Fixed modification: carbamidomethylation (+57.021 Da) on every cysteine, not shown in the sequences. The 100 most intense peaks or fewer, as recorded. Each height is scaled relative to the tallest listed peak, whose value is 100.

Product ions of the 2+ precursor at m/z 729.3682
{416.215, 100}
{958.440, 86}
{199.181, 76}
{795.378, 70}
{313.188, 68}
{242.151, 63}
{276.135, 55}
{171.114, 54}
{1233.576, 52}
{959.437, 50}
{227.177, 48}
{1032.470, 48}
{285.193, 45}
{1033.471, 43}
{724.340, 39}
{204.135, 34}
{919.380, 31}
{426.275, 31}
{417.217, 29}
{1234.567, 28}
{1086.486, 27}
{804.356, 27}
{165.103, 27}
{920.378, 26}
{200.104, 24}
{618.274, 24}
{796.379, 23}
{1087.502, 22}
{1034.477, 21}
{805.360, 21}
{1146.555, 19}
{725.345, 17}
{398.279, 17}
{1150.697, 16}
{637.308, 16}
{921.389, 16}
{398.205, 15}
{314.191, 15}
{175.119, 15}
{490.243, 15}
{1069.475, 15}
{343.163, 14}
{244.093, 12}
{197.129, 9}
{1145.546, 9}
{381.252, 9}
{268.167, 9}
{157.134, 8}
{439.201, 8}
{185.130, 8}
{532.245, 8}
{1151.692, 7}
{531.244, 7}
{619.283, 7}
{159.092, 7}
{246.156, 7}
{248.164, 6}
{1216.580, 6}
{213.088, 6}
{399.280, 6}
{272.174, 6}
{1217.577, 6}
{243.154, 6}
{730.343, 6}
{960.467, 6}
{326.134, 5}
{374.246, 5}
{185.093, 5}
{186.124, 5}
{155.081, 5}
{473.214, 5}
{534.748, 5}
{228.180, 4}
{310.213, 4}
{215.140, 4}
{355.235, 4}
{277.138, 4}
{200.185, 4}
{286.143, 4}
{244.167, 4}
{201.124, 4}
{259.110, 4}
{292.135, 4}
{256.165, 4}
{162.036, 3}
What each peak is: 204.135 -> y2+ +GK, 416.215 -> y4+ +PD, 531.244 -> y5+ +D, 618.274 -> y6+ +S, 804.356 -> y7+ +W, 919.380 -> y8+ +D, 1032.470 -> y9+ +I, 1145.546 -> y10+ +I, 1216.580 -> y11+ +A, 171.114 -> b2+ +IG, 242.151 -> b3+ +A, 313.188 -> b4+ +A, 426.275 -> b5+ +I, 186.124 -> y2-H2O+, 398.205 -> y4-H2O+, 285.193 -> a4+, 398.279 -> a5+, 200.104 -> internal-GAA, 256.165 -> internal-AAI, 159.092 -> immonium W, 243.154 -> b3+ isotope, 314.191 -> b4+ isotope, 399.280 -> a5+ isotope, 417.217 -> y4+ isotope, 619.283 -> y6+ isotope, 805.360 -> y7+ isotope, 920.378 -> y8+ isotope, 921.389 -> y8+ 2nd isotope, 1033.471 -> y9+ isotope, 1034.477 -> y9+ 2nd isotope, 1217.577 -> y11+ isotope
First choice: IGAAIIDWSDPDGK (near certain)
Mods: none
Monoisotopic mass: 1456.7198 Da
Explained intensity: 47%
Bonds covered: 10 of 13
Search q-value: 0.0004
Measured neutral mass: 1456.722 Da
Residues the ladder does not order: I1-G2, P11-D12, G13-K14

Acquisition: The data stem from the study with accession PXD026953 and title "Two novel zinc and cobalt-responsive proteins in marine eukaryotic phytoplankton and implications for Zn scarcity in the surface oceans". The study asks how marine diatoms respond at the proteome level to scarce zinc and cobalt, and identifies two Zn/Co responsive proteins (ZCRP-A and ZCRP-B). In this dataset, Thalassiosira pseudonana cultures grown with added zinc (no cobalt) or with a range of added cobalt (no zinc) were analysed by label-free global proteomics. Sample details: organism: Thalassiosira pseudonana; strain: CCMP1335; material: whole cells; treatment: cobalt added (no zinc); time: log phase; medium: EDTA-buffered trace metal seawater medium. Cleavage enzyme: trypsin. The instrument used was Q Exactive.